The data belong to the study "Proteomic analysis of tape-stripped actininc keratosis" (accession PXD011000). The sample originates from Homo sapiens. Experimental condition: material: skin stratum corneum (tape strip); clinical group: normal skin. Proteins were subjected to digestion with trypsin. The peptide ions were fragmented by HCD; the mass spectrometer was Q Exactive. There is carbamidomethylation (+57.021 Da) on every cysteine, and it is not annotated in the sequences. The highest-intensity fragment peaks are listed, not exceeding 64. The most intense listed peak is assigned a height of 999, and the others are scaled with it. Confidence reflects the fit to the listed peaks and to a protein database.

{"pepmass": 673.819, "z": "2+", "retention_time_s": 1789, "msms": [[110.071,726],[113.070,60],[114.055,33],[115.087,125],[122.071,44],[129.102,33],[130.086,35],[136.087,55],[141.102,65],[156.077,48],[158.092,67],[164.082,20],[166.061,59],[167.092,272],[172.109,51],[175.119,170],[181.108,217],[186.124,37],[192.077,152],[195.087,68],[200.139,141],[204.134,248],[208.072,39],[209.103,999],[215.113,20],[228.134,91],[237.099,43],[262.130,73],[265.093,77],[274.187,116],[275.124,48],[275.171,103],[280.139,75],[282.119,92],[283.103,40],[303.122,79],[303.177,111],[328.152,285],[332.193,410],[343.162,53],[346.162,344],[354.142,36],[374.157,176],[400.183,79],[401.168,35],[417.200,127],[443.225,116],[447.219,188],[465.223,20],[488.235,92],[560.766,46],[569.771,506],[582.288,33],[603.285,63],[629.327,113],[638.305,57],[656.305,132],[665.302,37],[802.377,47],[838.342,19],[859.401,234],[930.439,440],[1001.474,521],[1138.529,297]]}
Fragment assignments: y1 = 175.119, y3 = 303.177, y6 = 603.285, y8 = 802.377, y9 = 859.401, y10 = 930.439, y11 = 1001.474, y12 = 1138.529, y12++ = 569.771, y13++ = 638.305, b2 = 209.103, b3 = 346.162, b4 = 417.200, b5 = 488.235, y1-NH3 = 158.092, y2-NH3 = 215.113, y7-H2O = 656.305, y12-H2O++ = 560.766, b3-H2O = 328.152, a2 = 181.108, prec-NH3++ = 665.302, internal HH = 275.124, internal HAA = 280.139, immonium H = 110.071
Peptide candidates: {"AHHAAGQAGNEAGR": 0.99}
Modifications: none | Monoisotopic mass: 1345.6236 Da | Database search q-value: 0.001 | Species: Homo sapiens | Precursor neutral mass: 1345.623 Da | Specificity: one end was not made by the enzyme | Order not shown by the fragments: Q7-A8, G9-E11, A12-G13